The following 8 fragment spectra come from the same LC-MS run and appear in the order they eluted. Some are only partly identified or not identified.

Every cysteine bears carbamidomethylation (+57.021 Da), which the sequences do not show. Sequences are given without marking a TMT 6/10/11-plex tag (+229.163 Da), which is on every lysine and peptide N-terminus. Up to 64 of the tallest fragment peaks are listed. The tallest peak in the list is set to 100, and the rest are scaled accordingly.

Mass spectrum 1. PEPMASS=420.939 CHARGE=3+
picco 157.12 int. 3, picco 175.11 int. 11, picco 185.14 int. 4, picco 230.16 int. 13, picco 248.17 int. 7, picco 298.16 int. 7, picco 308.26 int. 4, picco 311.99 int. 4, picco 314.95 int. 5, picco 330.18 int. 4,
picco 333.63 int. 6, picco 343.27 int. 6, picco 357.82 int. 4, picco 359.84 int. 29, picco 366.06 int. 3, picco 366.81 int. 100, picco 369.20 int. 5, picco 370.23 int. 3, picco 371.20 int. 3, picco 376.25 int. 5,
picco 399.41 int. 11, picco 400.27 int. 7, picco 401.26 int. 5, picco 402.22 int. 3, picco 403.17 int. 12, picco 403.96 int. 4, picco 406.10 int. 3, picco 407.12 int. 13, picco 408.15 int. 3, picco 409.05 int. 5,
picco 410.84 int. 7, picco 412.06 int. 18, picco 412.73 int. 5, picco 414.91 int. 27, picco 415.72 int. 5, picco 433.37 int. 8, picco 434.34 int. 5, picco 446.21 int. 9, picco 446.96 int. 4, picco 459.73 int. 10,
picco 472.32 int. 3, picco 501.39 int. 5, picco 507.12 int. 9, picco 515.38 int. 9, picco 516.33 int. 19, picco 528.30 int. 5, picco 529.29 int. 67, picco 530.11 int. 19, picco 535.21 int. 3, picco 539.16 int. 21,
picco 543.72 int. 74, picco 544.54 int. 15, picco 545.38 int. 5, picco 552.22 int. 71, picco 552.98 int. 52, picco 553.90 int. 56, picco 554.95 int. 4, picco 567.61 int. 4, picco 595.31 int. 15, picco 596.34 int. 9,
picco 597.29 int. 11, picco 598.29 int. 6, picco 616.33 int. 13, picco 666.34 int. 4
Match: LGESLKR
How sure: about even
Precursor neutral mass: 1259.795 Da
Annotated peaks: 175.11 = y1; 343.27 = b1; 366.81 = y4 2+; 459.73 = y6 2+; 515.38 = y2-NH3; 529.29 = b3; 530.11 = b3 M+1; 543.72 = b6 2+; 616.33 = b4

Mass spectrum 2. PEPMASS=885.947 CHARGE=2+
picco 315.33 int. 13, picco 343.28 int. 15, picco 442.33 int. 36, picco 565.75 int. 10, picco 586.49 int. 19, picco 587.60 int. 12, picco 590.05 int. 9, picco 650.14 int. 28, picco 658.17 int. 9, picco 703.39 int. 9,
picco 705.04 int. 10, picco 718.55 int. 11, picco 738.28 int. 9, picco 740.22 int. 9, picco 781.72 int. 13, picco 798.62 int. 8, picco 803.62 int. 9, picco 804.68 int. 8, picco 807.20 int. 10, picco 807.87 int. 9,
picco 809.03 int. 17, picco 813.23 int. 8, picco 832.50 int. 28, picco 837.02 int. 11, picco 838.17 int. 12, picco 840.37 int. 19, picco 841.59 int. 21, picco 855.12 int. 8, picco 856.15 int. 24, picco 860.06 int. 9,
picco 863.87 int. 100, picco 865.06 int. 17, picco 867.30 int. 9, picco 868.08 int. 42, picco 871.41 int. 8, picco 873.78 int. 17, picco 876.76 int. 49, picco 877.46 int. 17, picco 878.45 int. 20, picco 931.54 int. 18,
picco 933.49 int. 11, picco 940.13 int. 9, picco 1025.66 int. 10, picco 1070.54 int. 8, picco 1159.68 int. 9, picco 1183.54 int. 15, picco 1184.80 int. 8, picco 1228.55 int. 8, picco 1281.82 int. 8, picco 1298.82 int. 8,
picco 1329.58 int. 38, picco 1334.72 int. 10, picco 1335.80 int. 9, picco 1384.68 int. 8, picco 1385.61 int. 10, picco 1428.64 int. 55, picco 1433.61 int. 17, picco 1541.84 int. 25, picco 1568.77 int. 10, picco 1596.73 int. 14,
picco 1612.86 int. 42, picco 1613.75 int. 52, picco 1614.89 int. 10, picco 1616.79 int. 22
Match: unassigned
Precursor neutral mass: 1769.879 Da

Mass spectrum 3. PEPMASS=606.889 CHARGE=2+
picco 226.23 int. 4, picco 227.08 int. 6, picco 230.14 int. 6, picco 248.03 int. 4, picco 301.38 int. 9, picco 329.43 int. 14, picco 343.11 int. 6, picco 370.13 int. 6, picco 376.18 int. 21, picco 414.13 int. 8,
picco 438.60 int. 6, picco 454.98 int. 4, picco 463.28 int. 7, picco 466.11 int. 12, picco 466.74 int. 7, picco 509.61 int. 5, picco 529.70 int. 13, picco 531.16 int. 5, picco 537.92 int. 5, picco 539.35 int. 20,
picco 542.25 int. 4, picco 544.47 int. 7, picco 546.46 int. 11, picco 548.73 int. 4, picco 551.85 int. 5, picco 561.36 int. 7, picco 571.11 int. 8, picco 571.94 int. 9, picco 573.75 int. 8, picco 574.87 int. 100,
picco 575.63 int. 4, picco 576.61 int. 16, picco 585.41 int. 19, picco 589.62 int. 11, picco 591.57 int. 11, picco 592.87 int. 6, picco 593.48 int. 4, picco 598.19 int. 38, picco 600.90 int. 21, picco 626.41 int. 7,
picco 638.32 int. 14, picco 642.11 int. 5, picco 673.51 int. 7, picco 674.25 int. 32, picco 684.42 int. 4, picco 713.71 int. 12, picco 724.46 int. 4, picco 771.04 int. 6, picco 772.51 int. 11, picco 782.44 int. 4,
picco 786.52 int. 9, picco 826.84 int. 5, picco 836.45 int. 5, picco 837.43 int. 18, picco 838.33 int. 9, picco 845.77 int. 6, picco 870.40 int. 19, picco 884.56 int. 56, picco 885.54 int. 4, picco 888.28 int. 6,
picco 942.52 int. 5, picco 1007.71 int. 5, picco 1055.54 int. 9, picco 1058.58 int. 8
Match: unknown
Precursor neutral mass: 1211.763 Da

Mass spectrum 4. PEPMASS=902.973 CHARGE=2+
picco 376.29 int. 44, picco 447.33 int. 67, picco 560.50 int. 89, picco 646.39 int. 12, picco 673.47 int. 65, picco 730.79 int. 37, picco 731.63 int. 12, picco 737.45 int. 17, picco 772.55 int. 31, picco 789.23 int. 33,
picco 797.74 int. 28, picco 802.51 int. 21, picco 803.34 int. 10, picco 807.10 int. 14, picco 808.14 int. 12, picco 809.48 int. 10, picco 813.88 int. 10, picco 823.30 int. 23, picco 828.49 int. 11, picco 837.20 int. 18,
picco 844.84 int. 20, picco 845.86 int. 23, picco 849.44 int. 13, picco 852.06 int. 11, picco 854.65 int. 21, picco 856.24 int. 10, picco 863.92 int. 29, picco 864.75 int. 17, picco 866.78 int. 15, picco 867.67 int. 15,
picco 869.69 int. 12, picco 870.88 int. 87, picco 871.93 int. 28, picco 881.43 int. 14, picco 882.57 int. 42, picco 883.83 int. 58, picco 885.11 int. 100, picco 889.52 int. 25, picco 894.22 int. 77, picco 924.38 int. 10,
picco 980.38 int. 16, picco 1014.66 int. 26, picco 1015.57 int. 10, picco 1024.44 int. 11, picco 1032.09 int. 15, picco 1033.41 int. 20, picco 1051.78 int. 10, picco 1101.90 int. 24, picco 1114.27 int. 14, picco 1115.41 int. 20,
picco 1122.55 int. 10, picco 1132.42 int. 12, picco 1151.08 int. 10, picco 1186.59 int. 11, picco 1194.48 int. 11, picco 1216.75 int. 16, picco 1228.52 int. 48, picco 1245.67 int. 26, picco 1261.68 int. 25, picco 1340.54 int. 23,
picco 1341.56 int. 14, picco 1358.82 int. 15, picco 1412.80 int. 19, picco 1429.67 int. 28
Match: none found
Precursor neutral mass: 1803.931 Da

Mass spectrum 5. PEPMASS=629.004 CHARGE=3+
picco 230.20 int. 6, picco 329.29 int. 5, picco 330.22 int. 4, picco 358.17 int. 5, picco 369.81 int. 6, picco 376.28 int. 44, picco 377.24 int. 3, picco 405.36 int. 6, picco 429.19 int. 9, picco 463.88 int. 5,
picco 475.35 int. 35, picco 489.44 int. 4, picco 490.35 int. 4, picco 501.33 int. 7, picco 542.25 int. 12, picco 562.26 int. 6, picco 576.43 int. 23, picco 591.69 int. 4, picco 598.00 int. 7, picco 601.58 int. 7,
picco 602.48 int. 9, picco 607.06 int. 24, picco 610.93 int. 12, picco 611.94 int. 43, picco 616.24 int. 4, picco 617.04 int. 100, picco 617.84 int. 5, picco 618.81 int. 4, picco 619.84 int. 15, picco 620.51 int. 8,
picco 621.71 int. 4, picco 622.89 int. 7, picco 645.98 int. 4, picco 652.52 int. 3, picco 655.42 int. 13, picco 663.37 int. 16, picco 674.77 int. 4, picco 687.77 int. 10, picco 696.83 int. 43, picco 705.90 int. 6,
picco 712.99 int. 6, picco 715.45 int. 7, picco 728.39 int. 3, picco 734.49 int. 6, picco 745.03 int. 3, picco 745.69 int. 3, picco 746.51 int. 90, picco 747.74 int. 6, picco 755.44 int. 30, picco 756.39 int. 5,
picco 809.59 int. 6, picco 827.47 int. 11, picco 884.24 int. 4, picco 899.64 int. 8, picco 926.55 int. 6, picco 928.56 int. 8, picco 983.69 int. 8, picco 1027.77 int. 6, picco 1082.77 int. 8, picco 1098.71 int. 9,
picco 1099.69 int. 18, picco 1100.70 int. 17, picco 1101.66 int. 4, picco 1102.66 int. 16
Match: none found
Precursor neutral mass: 1883.990 Da

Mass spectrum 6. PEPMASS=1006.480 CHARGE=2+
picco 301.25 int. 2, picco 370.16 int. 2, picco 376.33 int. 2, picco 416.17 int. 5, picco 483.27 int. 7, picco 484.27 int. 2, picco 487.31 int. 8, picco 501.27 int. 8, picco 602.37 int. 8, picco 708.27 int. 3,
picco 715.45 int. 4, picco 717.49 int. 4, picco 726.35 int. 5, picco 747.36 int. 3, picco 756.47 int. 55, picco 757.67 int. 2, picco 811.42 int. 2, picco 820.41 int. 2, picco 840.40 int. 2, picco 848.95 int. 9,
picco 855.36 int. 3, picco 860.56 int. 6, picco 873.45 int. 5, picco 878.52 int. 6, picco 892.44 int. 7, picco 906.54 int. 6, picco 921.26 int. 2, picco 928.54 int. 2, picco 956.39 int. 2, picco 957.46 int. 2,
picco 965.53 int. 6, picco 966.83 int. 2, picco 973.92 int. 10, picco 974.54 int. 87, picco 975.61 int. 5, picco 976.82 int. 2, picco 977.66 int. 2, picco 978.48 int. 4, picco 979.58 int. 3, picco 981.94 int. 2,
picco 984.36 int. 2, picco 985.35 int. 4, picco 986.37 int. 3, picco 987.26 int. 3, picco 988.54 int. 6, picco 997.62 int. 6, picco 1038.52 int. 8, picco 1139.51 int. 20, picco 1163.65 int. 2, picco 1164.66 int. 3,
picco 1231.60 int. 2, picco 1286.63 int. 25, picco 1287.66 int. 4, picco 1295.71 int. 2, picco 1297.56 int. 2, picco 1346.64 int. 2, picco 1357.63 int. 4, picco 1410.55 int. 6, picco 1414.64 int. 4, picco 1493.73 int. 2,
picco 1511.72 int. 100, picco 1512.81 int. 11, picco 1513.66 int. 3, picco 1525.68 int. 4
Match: no peptide assigned
Precursor neutral mass: 2010.945 Da

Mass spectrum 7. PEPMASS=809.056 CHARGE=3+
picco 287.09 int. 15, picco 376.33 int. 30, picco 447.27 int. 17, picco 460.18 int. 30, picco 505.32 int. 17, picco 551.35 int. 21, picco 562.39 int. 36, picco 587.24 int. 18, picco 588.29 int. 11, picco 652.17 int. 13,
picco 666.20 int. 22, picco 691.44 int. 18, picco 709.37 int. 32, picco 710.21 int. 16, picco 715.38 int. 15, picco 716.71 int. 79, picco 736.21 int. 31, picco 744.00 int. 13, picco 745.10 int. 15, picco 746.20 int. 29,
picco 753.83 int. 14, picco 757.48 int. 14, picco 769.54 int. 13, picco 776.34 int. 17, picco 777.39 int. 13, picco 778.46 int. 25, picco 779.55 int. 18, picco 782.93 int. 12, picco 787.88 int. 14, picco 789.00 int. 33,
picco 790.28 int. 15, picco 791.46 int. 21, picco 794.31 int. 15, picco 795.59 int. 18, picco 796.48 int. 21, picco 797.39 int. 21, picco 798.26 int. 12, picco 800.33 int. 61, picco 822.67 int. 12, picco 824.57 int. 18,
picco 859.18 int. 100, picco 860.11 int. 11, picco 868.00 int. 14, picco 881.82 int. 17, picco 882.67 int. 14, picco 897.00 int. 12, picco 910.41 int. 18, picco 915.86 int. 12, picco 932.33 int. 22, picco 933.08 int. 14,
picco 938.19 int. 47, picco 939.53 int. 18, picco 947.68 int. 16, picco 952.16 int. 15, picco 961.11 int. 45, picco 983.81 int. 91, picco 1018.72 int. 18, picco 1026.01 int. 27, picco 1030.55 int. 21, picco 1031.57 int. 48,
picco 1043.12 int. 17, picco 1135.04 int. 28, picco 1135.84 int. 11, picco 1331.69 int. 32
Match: no reliable match
Precursor neutral mass: 2424.146 Da

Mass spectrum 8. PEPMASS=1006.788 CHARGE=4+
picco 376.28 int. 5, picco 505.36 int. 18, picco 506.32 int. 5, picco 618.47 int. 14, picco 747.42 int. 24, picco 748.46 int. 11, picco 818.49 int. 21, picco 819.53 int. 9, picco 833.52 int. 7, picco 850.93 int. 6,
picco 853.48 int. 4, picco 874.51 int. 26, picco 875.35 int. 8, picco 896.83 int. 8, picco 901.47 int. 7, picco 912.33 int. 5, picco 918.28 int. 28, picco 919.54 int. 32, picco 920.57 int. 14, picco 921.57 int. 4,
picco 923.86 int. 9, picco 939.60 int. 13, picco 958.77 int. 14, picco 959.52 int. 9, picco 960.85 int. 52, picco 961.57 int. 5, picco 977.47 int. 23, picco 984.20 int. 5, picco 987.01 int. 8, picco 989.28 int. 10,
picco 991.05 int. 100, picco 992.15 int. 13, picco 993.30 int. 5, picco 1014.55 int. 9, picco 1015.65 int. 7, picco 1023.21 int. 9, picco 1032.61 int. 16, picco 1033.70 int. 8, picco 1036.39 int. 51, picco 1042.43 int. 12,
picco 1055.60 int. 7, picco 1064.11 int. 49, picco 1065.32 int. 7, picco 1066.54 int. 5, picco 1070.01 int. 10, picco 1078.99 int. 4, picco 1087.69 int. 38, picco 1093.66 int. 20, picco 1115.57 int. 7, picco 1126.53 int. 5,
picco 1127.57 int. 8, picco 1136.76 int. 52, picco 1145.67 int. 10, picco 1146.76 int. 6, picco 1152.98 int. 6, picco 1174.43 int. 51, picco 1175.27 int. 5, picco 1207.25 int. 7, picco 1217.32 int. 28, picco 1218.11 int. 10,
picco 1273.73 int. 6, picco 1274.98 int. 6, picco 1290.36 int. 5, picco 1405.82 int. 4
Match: YLPELM[+15.9949]AEKDSLDPSFTHAMQLLTAEIEK
How sure: highly likely
Other possibilities: YLPELMAEKDSLDPSFTHAM[+15.9949]QLLTAEIEK [less likely]
Too few site-determining ions to place the modification firmly.
Formula: C172[13C]12H294N37[15N]3O55S2
Share of listed intensity explained: 32%
Protein: KH domain-containing, RNA-binding, signal transduction-associated protein 1 (KHDRBS1, Q07666)
Location: 103-131
Precursor neutral mass: 4023.123 Da
Annotated peaks for the first candidate: 376.28 = y1; 505.36 = y2; 618.47 = y3; 747.42 = y4; 748.46 = y4 M+1; 818.49 = y5; 819.53 = y5 M+1; 874.51 = b19 3+; 901.47 = y6-H2O; 919.54 = y6; 920.57 = y6 M+1; 960.85 = b21 3+; 1023.21 = y16 2+; 1032.61 = y7; 1033.70 = y7 M+1; 1145.67 = y8; 1146.76 = y8 M+1; 1217.32 = b28 3+; 1273.73 = y9

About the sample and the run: Taxon: Homo sapiens. Sample details: fraction: 17. Enzymatic digestion was performed using trypsin. Fragmentation by CID; spectra measured on Orbitrap Fusion Lumos. The fragment scans are low resolution (about ±0.5 m/z).